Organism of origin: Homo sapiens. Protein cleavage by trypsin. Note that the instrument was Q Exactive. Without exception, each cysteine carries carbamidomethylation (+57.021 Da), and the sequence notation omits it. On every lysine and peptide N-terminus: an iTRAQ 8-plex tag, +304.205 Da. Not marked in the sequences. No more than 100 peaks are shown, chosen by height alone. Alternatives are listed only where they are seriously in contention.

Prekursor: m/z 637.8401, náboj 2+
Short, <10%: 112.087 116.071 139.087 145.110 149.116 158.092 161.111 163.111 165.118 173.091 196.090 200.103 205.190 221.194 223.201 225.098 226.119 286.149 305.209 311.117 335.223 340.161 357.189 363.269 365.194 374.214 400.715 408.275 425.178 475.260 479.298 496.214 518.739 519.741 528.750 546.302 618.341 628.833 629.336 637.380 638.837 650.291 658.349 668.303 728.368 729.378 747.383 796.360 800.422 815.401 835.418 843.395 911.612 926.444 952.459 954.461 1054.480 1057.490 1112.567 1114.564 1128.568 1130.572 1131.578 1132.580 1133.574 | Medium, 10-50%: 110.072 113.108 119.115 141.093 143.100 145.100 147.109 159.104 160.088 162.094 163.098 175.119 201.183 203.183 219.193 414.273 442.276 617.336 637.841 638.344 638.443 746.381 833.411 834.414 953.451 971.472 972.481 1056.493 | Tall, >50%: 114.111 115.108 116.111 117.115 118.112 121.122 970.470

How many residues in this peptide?
A total of 9 residues.

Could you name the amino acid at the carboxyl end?
R, that is, arginine.

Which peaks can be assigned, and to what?
ion	m/z
y1+ +R	175.119
y3+ +AQ	374.214
y4+ +T	475.260
y5+ +A	546.302
y6+ +A	617.336
y7+ +E	746.381
y8+ +S	833.411
b1+ +H	442.276
b3+ +SE	658.349
b4+ +A	729.378
b4++	365.194
b5+ +A	800.422
b5++	400.715
y1-NH3+	158.092
y2-NH3+	286.149
y3-NH3+	357.189
y7-H2O+	728.368
y8-H2O+	815.401
a1+	414.273
prec-H2O++	628.833
prec++	637.841
imm(H)	110.072
imm(R-NH3)	112.087
tag reporter	113.108
tag reporter	114.111
tag reporter	115.108
tag reporter	116.111
tag reporter	117.115
tag reporter	118.112
tag reporter	119.115
tag reporter	121.122
y6+ 13C	618.341
prec-H2O++ 13C	629.336
prec++ 13C	638.344
y7+ 13C	747.383
y8+ 13C	834.414
y8+ 13C2	835.418

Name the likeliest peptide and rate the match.
HSEAATAQR
Match confidence: very strong

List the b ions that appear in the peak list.
b1, b3, b4 and b5.

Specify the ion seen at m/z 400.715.
Peak m/z 400.715 -> b5++: the first 5 residues (HSEAA), charge 2+.